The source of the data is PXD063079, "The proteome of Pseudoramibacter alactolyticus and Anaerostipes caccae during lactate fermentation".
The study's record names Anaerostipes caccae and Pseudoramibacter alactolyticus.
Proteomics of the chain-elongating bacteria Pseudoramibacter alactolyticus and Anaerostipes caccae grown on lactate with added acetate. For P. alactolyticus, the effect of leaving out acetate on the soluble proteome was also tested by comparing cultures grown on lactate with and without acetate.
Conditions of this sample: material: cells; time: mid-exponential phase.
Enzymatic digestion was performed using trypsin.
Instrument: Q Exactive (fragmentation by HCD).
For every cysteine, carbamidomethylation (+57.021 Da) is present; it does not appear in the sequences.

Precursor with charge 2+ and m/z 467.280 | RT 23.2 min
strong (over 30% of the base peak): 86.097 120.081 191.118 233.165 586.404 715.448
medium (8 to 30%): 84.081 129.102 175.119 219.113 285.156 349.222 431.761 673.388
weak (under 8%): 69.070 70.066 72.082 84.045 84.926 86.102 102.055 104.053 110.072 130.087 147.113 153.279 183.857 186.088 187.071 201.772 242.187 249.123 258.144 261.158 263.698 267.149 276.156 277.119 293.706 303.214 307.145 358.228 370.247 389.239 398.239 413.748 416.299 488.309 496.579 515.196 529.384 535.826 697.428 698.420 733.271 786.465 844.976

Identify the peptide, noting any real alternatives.
AFEGLLKR - 0.99

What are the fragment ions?
  120.081 imm. F
  191.118 a2+
  715.448 y6+
  86.097 imm. L/I
  586.404 y5+
  219.113 b2+
  175.119 y1+
  431.761 y7++
  84.081 imm. K-NH3
  349.222 y6-H2O++
  416.299 y3+
  102.055 imm. E
  358.228 y6++
  249.123 int FE-CO
  293.706 y5++
  529.384 y4+
  303.214 y2+
  698.420 y6-NH3+
  277.119 int FE
  242.187 int LK
  187.071 int EG
  84.045 imm. E-H2O